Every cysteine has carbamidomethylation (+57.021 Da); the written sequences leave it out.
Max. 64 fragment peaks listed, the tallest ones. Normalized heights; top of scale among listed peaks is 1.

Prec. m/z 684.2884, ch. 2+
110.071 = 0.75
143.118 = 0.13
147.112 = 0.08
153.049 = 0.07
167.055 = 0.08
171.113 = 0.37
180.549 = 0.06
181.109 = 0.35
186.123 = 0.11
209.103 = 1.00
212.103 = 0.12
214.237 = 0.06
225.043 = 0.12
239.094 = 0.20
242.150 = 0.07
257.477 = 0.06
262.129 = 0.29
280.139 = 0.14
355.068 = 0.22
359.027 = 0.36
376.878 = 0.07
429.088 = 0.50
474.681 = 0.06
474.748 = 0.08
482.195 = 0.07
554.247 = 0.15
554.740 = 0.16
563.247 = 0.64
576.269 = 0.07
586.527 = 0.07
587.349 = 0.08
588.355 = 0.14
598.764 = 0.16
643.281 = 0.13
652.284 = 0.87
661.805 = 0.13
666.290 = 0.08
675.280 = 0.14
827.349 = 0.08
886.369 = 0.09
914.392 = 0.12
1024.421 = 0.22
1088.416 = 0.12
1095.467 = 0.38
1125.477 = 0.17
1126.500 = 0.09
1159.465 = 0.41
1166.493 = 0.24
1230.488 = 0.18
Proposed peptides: {"HAASDM[+15.9949]YGSEAGR": "90%"}
Mods: oxidation on M6 | Chemical formula: C54H82N18O22S | Monoisotopic mass: 1366.5572 Da | Share of listed intensity explained: 51% | Bonds covered: 5 of 12 | Stretches of unproven order: S4-D5, M6-Y7, G8-R13
Fragment ions:
110.071 = 0.75 [imm(H)]
143.118 = 0.13 [n/a]
147.112 = 0.08 [n/a]
153.049 = 0.07 [n/a]
167.055 = 0.08 [n/a]
171.113 = 0.37 [n/a]
180.549 = 0.06 [n/a]
181.109 = 0.35 [a2]
186.123 = 0.11 [n/a]
209.103 = 1.00 [b2]
212.103 = 0.12 [n/a]
214.237 = 0.06 [n/a]
225.043 = 0.12 [n/a]
239.094 = 0.20 [n/a]
242.150 = 0.07 [n/a]
257.477 = 0.06 [n/a]
262.129 = 0.29 [b3-H2O]
280.139 = 0.14 [b3]
355.068 = 0.22 [n/a]
359.027 = 0.36 [n/a]
376.878 = 0.07 [n/a]
429.088 = 0.50 [n/a]
474.681 = 0.06 [n/a]
474.748 = 0.08 [n/a]
482.195 = 0.07 [b5]
554.247 = 0.15 [n/a]
554.740 = 0.16 [n/a]
563.247 = 0.64 [n/a]
576.269 = 0.07 [y6]
586.527 = 0.07 [n/a]
587.349 = 0.08 [n/a]
588.355 = 0.14 [n/a]
598.764 = 0.16 [n/a]
643.281 = 0.13 [n/a]
652.284 = 0.87 [precursor-CH4SO^2+]
661.805 = 0.13 [n/a]
666.290 = 0.08 [n/a]
675.280 = 0.14 [precursor-H2O^2+]
827.349 = 0.08 [n/a]
886.369 = 0.09 [y8]
914.392 = 0.12 [n/a]
1024.421 = 0.22 [y10-CH4SO]
1088.416 = 0.12 [y10]
1095.467 = 0.38 [y11-CH4SO]
1125.477 = 0.17 [n/a]
1126.500 = 0.09 [n/a]
1159.465 = 0.41 [y11]
1166.493 = 0.24 [y12-CH4SO]
1230.488 = 0.18 [y12]

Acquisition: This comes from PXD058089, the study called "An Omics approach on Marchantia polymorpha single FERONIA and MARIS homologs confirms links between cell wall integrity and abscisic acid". The sample derives from Marchantia polymorpha. The digestion used trypsin. Data were collected with HCD fragmentation on Q Exactive Plus.